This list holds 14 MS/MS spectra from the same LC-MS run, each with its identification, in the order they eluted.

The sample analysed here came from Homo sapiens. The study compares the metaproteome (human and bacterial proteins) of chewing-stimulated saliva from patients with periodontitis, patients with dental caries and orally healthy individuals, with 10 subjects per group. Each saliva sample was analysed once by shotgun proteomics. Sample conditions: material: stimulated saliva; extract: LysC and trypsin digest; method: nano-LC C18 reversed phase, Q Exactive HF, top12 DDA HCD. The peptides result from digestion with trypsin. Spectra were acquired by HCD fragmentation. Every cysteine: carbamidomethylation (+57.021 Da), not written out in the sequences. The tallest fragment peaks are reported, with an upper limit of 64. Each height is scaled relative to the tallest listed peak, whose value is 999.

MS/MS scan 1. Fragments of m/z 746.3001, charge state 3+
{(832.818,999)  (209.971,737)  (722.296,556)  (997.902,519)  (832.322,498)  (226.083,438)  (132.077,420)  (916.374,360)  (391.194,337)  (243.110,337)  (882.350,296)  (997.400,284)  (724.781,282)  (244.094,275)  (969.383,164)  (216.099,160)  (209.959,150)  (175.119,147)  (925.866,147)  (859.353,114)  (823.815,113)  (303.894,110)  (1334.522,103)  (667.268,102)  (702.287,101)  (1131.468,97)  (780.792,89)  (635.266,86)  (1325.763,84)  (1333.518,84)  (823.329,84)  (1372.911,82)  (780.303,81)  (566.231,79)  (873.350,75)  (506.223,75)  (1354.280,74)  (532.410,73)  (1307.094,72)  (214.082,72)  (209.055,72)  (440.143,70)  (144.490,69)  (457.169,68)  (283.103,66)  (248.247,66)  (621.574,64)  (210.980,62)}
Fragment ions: 175.119 y1 | 391.194 y3 | 506.223 y4 | 635.266 y5 | 722.296 y6 | 859.353 y7 | 916.374 y8 | 1131.468 y10 | 566.231 y10^2 | 1333.518 y12 | 667.268 y12^2 | 724.781 y13^2 | 832.818 y15^2 | 882.350 y16^2 | 925.866 y17^2 | 969.383 y18^2 | 997.902 y19^2 | 243.110 b2 | 780.303 y14-H2O^2 | 780.792 y14-NH3^2 | 823.815 y15-H2O^2 | 873.350 y16-H2O^2 | 226.083 b2-NH3 | 283.103 b3-NH3 | 457.169 b5-NH3 | 216.099 int SQ | 1334.522 y12+i
ID: NQGSSVSQ(deam)DSDSQGHSEDSER (prob. 0.99)
Monoisotopic mass: 2235.8748 Da

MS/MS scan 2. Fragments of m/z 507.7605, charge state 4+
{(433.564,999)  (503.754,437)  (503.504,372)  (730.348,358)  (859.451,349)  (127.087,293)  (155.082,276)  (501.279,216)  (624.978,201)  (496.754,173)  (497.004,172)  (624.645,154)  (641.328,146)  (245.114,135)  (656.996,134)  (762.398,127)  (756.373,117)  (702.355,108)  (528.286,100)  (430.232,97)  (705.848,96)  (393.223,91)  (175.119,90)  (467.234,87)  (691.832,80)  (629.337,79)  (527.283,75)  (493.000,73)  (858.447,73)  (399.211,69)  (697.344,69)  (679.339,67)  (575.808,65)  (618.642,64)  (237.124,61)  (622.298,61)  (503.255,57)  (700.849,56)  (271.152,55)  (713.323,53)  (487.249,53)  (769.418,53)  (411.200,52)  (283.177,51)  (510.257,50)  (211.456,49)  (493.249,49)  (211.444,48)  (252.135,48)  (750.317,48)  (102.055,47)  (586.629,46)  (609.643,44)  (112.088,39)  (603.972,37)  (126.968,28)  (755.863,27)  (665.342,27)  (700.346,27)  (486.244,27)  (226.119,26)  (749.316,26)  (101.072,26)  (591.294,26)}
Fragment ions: 175.119 y1 | 501.279 y4 | 629.337 y5 | 393.223 y6^2 | 433.564 y10^3 | 510.257 y12^3 | 586.629 y14^3 | 624.645 y15^3 | 271.152 b2 | 399.211 b3 | 730.348 b6 | 622.298 b10^2 | 700.346 b11^2 | 467.234 b11^3 | 618.642 b15^3 | 575.808 y9-NH3^2 | 641.328 y10-NH3^2 | 705.848 y11-NH3^2 | 756.373 y12-NH3^2 | 713.323 b6-NH3 | 691.832 b11-NH3^2 | 755.863 b12-NH3^2 | 702.355 a6 | 503.255 parent-H2O^4 | 503.504 parent-NH3^4 | 226.119 int QP | 101.072 Q immonium | 102.055 E immonium | 112.088 R-NH3 immonium | 503.754 parent-NH3^4+i | 624.978 y15^3+i
ID: RNQTTEMRPERQPQTR (prob. 0.99)
Monoisotopic mass: 2027.0079 Da

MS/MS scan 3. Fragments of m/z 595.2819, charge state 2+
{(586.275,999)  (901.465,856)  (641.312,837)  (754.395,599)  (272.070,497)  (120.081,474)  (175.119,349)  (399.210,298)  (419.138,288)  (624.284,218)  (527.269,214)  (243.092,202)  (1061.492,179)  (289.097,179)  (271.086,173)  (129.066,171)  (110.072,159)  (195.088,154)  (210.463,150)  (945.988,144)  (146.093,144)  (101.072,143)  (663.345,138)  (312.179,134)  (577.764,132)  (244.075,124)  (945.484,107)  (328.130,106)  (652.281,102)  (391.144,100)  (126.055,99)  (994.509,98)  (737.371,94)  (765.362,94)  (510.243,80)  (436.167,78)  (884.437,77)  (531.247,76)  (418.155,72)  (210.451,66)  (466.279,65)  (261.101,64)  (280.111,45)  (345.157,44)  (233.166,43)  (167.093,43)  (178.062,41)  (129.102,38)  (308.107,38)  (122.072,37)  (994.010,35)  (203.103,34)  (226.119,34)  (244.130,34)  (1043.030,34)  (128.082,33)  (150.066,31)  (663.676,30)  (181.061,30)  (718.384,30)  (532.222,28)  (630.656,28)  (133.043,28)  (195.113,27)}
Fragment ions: 175.119 y1 | 312.179 y2 | 399.210 y3 | 527.269 y4 | 641.312 y5 | 754.395 y6 | 901.465 y7 | 1061.492 y8 | 531.247 y8^2 | 289.097 b2 | 436.167 b3 | 510.243 y4-NH3 | 624.284 y5-NH3 | 737.371 y6-NH3 | 884.437 y7-NH3 | 271.086 b2-H2O | 272.070 b2-NH3 | 418.155 b3-H2O | 419.138 b3-NH3 | 532.222 b4-NH3 | 101.072 a1 | 261.101 a2 | 586.275 parent-H2O^2 | 280.111 int CF-CO | 308.107 int CF | 110.072 H immonium | 120.081 F immonium | 133.043 C(cam) immonium
ID: QCFLNQSHR (prob. 0.99)
Monoisotopic mass: 1188.5458 Da

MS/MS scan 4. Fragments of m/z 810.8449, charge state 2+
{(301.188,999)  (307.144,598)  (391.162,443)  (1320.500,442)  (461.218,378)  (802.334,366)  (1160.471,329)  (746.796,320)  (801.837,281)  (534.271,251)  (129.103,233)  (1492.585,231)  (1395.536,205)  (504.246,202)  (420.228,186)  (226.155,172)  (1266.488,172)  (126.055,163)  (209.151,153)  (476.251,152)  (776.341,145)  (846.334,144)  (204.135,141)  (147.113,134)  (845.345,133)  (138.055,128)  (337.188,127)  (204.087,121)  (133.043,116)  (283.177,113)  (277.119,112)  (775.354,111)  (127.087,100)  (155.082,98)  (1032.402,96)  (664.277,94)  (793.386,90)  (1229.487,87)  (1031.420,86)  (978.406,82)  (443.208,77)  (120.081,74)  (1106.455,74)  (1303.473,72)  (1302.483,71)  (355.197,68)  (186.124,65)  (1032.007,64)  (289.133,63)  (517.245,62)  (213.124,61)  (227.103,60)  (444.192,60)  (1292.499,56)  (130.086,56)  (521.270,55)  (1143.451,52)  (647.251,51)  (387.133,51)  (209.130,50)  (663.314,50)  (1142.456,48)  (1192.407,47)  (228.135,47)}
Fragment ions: 147.113 y1 | 204.135 y2 | 301.188 y3 | 461.218 y4 | 776.341 y6 | 978.406 y8 | 1106.455 y9 | 1266.488 y10 | 1395.536 y11 | 1492.585 y12 | 746.796 y12^2 | 226.155 b2 | 355.197 b3 | 845.345 b7 | 1031.420 b8 | 1160.471 b9 | 1320.500 b10 | 129.103 y1-H2O | 130.086 y1-NH3 | 186.124 y2-H2O | 283.177 y3-H2O | 443.208 y4-H2O | 444.192 y4-NH3 | 209.130 b2-NH3 | 337.188 b3-H2O | 1142.456 b9-H2O | 1143.451 b9-NH3 | 1302.483 b10-H2O | 1303.473 b10-NH3 | 1292.499 a10 | 801.837 parent-H2O^2 | 802.334 parent-NH3^2 | 127.087 int PG-CO | 155.082 int PG | 227.103 int PE | 387.133 int PEC | 133.043 C(cam) immonium
ID: KPECQSDWQ(deam)CPGK (prob. 0.95)
Monoisotopic mass: 1619.6708 Da

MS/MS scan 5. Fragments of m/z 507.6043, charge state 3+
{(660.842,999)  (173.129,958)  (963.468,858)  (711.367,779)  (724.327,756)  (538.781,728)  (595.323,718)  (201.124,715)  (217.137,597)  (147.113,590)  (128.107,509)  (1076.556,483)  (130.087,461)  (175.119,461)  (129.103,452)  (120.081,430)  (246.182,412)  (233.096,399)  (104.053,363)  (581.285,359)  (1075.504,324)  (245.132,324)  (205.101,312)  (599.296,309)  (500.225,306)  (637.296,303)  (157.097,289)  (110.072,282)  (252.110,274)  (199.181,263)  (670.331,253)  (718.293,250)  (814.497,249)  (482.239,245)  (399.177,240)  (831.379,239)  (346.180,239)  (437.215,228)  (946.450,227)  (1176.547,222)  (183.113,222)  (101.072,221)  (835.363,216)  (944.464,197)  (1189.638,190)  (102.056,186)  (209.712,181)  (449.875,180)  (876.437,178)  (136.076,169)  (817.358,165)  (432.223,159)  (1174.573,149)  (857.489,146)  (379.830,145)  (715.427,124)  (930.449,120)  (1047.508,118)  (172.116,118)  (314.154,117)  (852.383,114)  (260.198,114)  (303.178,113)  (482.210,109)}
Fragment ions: 147.113 y1 | 246.182 y2 | 876.437 y7 | 963.468 y8 | 482.239 y8^2 | 1076.556 y9 | 538.781 y9^2 | 1189.638 y10 | 595.323 y10^2 | 660.842 y11^2 | 711.367 y12^2 | 201.124 b2 | 129.103 y1-H2O | 130.087 y1-NH3 | 946.450 y8-NH3 | 183.113 b2-H2O | 314.154 b3-H2O | 173.129 a2 | 205.101 int TM-CO | 217.137 int ML-CO | 233.096 int TM | 245.132 int ML | 346.180 int TML | 101.072 Q immonium | 102.056 E immonium | 104.053 M immonium
ID: VTMLISGRCQEVK (prob. 0.99)
Monoisotopic mass: 1519.7851 Da

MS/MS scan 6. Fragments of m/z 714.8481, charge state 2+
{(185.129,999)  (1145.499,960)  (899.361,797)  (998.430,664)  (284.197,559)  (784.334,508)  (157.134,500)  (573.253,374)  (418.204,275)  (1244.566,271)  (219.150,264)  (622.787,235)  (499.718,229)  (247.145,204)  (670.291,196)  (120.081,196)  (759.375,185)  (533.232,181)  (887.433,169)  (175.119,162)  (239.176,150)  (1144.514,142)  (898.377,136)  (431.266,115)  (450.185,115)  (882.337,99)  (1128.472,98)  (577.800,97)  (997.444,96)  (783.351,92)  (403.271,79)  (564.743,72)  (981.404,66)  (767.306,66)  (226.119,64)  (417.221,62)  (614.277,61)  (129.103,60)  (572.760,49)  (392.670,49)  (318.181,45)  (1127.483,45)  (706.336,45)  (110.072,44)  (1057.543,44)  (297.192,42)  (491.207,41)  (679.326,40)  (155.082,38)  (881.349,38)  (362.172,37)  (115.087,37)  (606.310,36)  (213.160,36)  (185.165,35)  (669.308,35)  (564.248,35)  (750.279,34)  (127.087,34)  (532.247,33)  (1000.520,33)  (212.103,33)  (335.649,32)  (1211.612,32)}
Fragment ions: 175.119 y1 | 418.204 y3 | 533.232 y4 | 670.291 y5 | 784.334 y6 | 392.670 y6^2 | 899.361 y7 | 450.185 y7^2 | 998.430 y8 | 499.718 y8^2 | 1145.499 y9 | 573.253 y9^2 | 1244.566 y10 | 622.787 y10^2 | 679.326 y11^2 | 185.129 b2 | 284.197 b3 | 431.266 b4 | 767.306 y6-NH3 | 881.349 y7-H2O | 882.337 y7-NH3 | 981.404 y8-NH3 | 491.207 y8-NH3^2 | 1127.483 y9-H2O | 1128.472 y9-NH3 | 564.248 y9-H2O^2 | 564.743 y9-NH3^2 | 614.277 y10-NH3^2 | 157.134 a2 | 403.271 a4 | 706.336 parent-NH3^2 | 185.165 int LV-CO | 213.160 int LV | 219.150 int VF-CO | 247.145 int VF | 362.172 int FVD | 110.072 H immonium | 120.081 F immonium
ID: ALVFVDNHDNQ(deam)R (prob. 0.95)
Monoisotopic mass: 1427.6793 Da

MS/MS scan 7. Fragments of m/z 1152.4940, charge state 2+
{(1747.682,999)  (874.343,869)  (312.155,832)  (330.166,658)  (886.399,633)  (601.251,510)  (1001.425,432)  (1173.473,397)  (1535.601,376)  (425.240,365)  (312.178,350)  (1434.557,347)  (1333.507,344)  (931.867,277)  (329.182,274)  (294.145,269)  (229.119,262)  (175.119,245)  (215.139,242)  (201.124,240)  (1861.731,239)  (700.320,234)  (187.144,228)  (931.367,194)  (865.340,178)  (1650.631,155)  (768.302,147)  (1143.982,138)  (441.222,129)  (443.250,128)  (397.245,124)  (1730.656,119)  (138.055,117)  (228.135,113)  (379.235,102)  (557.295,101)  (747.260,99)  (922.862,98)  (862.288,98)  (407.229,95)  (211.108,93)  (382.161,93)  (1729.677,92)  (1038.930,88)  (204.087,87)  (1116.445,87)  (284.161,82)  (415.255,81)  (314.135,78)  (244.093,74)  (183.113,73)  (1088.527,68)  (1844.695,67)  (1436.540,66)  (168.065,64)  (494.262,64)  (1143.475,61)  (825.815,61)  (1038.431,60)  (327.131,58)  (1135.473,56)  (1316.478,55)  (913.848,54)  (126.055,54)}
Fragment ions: 175.119 y1 | 312.178 y2 | 441.222 y3 | 601.251 y4 | 700.320 y5 | 886.399 y6 | 1001.425 y7 | 1116.445 y8 | 1173.473 y9 | 1333.507 y10 | 1434.557 y11 | 1535.601 y12 | 768.302 y12^2 | 1650.631 y13 | 825.815 y13^2 | 1747.682 y14 | 874.343 y14^2 | 1861.731 y15 | 931.367 y15^2 | 1038.431 y17^2 | 229.119 b2 | 330.166 b3 | 443.250 b4 | 557.295 b5 | 1316.478 y10-NH3 | 1729.677 y14-H2O | 1730.656 y14-NH3 | 865.340 y14-H2O^2 | 1844.695 y15-NH3 | 211.108 b2-H2O | 312.155 b3-H2O | 425.240 b4-H2O | 201.124 a2 | 415.255 a4 | 1143.475 parent-H2O^2 | 1143.982 parent-NH3^2 | 187.144 int TI-CO | 215.139 int TI | 228.135 int IN | 314.135 int PDT | 327.131 int NPD | 329.182 int TIN | 931.867 y15^2+i | 1038.930 y17^2+i
ID: EVTINPDTTCGN(deam)DWVCEHR (prob. 0.99)
Monoisotopic mass: 2302.9583 Da

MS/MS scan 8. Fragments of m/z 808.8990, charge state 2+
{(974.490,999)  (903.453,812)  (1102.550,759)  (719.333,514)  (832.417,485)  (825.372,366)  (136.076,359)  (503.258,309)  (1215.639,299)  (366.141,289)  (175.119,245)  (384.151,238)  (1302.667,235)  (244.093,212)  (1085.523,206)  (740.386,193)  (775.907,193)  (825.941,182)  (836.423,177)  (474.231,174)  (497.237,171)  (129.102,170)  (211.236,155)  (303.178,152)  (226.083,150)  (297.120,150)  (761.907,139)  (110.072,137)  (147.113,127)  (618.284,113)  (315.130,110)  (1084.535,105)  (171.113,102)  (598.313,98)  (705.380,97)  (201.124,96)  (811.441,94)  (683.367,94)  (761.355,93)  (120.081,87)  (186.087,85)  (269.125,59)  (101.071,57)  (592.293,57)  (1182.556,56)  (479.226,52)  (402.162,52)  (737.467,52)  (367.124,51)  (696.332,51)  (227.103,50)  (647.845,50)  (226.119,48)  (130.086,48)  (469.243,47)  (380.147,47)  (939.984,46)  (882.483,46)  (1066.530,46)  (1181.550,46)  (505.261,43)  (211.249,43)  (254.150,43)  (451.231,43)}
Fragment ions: 175.119 y1 | 303.178 y2 | 503.258 y4 | 618.284 y5 | 719.333 y6 | 832.417 y7 | 903.453 y8 | 974.490 y9 | 1102.550 y10 | 1215.639 y11 | 1302.667 y12 | 244.093 b2 | 315.130 b3 | 402.162 b4 | 1084.535 y10-H2O | 1085.523 y10-NH3 | 226.083 b2-H2O | 297.120 b3-H2O | 384.151 b4-H2O | 497.237 b5-H2O | 696.332 b7-H2O | 186.087 int NA | 201.124 int SL | 101.071 Q immonium
ID: Q(deam)NASLQAAITDAEQR (prob. 0.98)
Monoisotopic mass: 1615.7802 Da

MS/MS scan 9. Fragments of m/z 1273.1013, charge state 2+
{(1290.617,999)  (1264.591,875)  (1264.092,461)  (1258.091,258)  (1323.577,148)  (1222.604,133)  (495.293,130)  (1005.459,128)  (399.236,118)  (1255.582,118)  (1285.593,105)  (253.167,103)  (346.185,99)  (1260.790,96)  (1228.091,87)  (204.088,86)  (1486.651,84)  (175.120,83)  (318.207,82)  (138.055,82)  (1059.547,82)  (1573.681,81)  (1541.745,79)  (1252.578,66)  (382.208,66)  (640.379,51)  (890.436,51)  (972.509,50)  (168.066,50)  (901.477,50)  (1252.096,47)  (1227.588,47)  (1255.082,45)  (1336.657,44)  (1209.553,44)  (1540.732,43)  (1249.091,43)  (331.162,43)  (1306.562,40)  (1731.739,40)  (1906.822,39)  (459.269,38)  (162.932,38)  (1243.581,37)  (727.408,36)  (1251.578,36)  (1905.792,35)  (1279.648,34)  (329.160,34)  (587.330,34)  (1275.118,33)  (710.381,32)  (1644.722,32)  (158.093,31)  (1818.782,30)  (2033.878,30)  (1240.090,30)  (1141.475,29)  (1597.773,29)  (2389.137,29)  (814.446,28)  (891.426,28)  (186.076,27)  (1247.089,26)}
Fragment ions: 175.120 y1 | 346.185 y4 | 459.269 y5 | 587.330 y6 | 891.426 y9 | 1005.459 y11 | 1209.553 y13 | 1323.577 y15 | 1486.651 y16 | 1573.681 y17 | 1644.722 y18 | 1731.739 y19 | 1818.782 y20 | 1905.792 y21 | 2033.878 y22 | 399.236 b3 | 640.379 b5 | 727.408 b6 | 814.446 b7 | 901.477 b8 | 972.509 b9 | 1059.547 b10 | 1222.604 b11 | 1279.648 b12 | 1336.657 b13 | 1540.732 b15 | 1597.773 b16 | 158.093 y1-NH3 | 329.160 y4-NH3 | 1306.562 y15-NH3 | 382.208 b3-NH3 | 495.293 b4-NH3 | 710.381 b6-NH3 | 1264.092 parent-H2O^2 | 1264.591 parent-NH3^2 | 1541.745 b15+i
ID: (ac)-SLRLQSSSASYGGGFGGGSCQLGGGR (prob. 0.99)
Monoisotopic mass: 2544.1775 Da

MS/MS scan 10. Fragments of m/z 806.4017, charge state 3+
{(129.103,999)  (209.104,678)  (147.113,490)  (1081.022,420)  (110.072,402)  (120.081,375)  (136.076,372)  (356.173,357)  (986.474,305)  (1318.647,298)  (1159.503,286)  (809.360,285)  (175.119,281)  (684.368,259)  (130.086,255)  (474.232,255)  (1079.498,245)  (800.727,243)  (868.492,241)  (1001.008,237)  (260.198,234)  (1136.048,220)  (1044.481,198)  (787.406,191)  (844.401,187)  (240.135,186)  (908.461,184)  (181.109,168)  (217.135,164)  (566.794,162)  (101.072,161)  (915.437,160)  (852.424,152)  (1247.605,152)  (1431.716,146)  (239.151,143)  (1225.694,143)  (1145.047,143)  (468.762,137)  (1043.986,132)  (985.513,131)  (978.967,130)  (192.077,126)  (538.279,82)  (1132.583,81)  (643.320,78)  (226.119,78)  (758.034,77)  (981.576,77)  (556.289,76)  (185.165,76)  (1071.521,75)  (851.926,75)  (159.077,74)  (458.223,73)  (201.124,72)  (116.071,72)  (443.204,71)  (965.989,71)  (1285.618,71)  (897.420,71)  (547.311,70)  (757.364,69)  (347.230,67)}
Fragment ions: 147.113 y1 | 260.198 y2 | 1132.583 y10 | 566.794 y10^2 | 1247.605 y11 | 1318.647 y12 | 1431.716 y13 | 787.406 y15^2 | 851.926 y16^2 | 908.461 y17^2 | 1001.008 y19^2 | 1081.022 y20^2 | 1145.047 y21^2 | 844.401 b7 | 915.437 b8 | 458.223 b8^2 | 986.474 b9 | 1285.618 b12 | 643.320 b12^2 | 1043.986 b19^2 | 1079.498 b20^2 | 1136.048 b21^2 | 129.103 y1-H2O | 130.086 y1-NH3 | 239.151 b2-H2O | 240.135 b2-NH3 | 120.081 b2-H2O^2 | 897.420 b8-H2O | 800.727 parent-NH3^3 | 101.072 Q immonium | 852.424 y16^2+i | 1044.481 b19^2+i
ID: KQCANLQ(deam)AAIADAEQRGEMALK (prob. 0.98)
Monoisotopic mass: 2416.1839 Da

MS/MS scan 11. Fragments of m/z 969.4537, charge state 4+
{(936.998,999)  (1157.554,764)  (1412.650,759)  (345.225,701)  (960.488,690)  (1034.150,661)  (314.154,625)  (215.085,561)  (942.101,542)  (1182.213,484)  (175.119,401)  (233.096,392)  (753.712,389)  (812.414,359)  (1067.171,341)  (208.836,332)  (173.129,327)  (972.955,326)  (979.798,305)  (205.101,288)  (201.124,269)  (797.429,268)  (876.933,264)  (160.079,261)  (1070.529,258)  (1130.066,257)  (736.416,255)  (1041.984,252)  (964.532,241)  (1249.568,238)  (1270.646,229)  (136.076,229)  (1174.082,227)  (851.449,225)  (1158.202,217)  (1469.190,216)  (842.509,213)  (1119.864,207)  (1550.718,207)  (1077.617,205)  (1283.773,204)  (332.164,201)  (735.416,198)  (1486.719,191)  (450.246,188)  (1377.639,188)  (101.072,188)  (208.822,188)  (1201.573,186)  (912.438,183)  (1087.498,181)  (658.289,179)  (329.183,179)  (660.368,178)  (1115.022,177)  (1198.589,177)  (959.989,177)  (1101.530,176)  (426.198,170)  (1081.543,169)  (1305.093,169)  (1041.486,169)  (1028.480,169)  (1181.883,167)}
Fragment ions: 175.119 y1 | 345.225 y3 | 660.368 y6 | 797.429 y7 | 1070.529 y10 | 1157.554 y11 | 1270.646 y12 | 1486.719 y14 | 972.955 y19^2 | 1041.486 y20^2 | 1115.022 y21^2 | 1412.650 y26^2 | 942.101 y26^3 | 1469.190 y27^2 | 979.798 y27^3 | 1550.718 y28^2 | 1034.150 y28^3 | 1067.171 y29^3 | 1119.864 y31^3 | 1158.202 y32^3 | 1181.883 y33^3 | 233.096 b2 | 332.164 b3 | 1087.498 b19^2 | 215.085 b2-H2O | 314.154 b3-H2O | 658.289 b7-H2O | 205.101 a2 | 173.129 int TV-CO | 201.124 int TV | 101.072 Q immonium | 136.076 Y immonium | 1041.984 y20^2+i | 1182.213 y33^3+i
ID: MTVADGTVYIAQQMHFHWGGASSEISGSEHTVDGIR (prob. 0.99)
Monoisotopic mass: 3873.7839 Da

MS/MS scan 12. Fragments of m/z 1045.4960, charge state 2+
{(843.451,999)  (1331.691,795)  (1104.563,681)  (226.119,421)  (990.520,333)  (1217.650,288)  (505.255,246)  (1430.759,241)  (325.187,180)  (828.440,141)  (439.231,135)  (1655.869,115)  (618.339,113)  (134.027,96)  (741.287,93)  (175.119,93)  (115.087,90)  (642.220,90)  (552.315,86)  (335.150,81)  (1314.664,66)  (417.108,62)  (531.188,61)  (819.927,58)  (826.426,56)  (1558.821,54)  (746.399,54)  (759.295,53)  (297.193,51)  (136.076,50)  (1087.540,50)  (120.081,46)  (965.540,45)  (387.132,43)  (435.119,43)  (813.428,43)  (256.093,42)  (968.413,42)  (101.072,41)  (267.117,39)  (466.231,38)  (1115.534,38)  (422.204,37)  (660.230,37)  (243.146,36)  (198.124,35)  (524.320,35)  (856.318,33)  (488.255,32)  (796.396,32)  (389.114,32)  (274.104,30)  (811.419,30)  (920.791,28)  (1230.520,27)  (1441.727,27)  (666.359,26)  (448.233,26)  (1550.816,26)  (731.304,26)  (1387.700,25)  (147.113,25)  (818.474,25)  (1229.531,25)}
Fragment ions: 175.119 y1 | 335.150 y2 | 448.233 y3 | 505.255 y4 | 618.339 y5 | 746.399 y6 | 843.451 y7 | 990.520 y8 | 1104.563 y9 | 1217.650 y10 | 1331.691 y11 | 1430.759 y12 | 274.104 b3 | 531.188 b5 | 660.230 b6 | 759.295 b7 | 826.426 y7-NH3 | 1087.540 y9-NH3 | 1314.664 y11-NH3 | 256.093 b3-H2O | 642.220 b6-H2O | 741.287 b7-H2O | 856.318 b8-NH3 | 968.413 b9-H2O | 1229.531 b11-H2O | 1230.520 b11-NH3 | 731.304 a7 | 198.124 int PQ-CO | 226.119 int PQ | 387.132 int CPQ(deam) | 101.072 Q immonium | 120.081 F immonium
ID: EGSCPQ(deam)VNINFPQLGLCR (prob. 0.98)
Monoisotopic mass: 2088.9721 Da

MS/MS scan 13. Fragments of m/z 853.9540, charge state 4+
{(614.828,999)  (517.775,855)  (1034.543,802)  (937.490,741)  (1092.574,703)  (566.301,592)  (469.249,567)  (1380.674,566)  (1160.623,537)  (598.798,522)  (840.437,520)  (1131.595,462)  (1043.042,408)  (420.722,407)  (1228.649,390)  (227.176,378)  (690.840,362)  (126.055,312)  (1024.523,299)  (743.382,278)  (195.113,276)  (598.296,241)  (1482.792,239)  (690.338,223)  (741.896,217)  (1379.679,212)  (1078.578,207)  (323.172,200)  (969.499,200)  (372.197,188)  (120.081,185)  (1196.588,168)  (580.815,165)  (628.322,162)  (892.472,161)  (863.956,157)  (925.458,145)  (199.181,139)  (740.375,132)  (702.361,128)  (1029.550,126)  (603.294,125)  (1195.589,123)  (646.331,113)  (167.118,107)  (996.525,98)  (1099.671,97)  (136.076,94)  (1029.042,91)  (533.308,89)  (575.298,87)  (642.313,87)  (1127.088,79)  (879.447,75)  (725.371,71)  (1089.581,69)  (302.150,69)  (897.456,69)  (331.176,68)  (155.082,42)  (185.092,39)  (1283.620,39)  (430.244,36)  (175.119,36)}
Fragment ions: 175.119 y1 | 646.331 y6 | 743.382 y7 | 372.197 y7^2 | 840.437 y8 | 420.722 y8^2 | 937.490 y9 | 469.249 y9^2 | 1034.543 y10 | 517.775 y10^2 | 1131.595 y11 | 566.301 y11^2 | 1228.649 y12 | 614.828 y12^2 | 155.082 b2 | 628.322 b6 | 725.371 b7 | 879.447 b9 | 1089.581 b11 | 1160.623 b12 | 580.815 b12^2 | 1482.792 b15 | 741.896 b15^2 | 863.956 b17^2 | 892.472 b18^2 | 969.499 b20^2 | 1043.042 b21^2 | 1092.574 b22^2 | 167.118 int PP-CO | 195.113 int PP | 302.150 int PFG | 323.172 int PPQ | 533.308 int PPGPLA | 603.294 int PFGPGF | 120.081 F immonium | 136.076 Y immonium
ID: GPRGPYPPGPLAPPQPFGPGFVPPPPPPPYGPGR selected as M+1 (prob. 0.90)
Monoisotopic mass: 3410.7717 Da

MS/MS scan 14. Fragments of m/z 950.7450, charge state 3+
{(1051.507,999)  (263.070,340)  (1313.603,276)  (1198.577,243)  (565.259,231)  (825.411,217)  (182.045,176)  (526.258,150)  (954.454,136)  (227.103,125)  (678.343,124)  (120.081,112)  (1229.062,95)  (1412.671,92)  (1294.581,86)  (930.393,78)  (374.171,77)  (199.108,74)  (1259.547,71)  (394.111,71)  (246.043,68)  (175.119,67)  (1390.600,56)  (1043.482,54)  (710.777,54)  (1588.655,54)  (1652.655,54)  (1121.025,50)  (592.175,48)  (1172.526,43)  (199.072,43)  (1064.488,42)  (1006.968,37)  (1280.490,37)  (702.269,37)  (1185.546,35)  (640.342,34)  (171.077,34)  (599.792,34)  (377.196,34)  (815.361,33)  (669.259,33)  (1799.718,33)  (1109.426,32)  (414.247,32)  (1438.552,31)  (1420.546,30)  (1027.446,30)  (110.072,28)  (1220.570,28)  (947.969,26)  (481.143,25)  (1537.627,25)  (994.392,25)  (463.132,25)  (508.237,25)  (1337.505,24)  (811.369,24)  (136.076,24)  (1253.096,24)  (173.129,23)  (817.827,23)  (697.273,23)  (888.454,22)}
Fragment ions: 175.119 y1 | 377.196 y3 | 508.237 y4 | 565.259 y5 | 678.343 y6 | 825.411 y7 | 954.454 y8 | 1051.507 y9 | 526.258 y9^2 | 1198.577 y10 | 599.792 y10^2 | 1313.603 y11 | 1412.671 y12 | 1006.968 y18^2 | 1064.488 y19^2 | 1121.025 y20^2 | 1185.546 y21^2 | 1229.062 y22^2 | 1294.581 y23^2 | 263.070 b2 | 394.111 b3 | 481.143 b4 | 994.392 b8 | 1109.426 b9 | 1280.490 b11 | 1337.505 b12 | 669.259 b12^2 | 1438.552 b13 | 1537.627 b14 | 1652.655 b15 | 1799.718 b16 | 199.072 b2-CH4SO | 463.132 b4-H2O | 592.175 b5-H2O | 930.393 b8-CH4SO | 1420.546 b13-H2O | 710.777 b13-H2O^2 | 1588.655 b15-CH4SO | 817.827 b15-H2O^2 | 199.108 int PE-CO | 227.103 int PE | 374.171 int FPE | 120.081 F immonium
ID: DM(ox)MSEIDRDGNGTVDFPEFLGMMAR (prob. 0.99)
Monoisotopic mass: 2849.2129 Da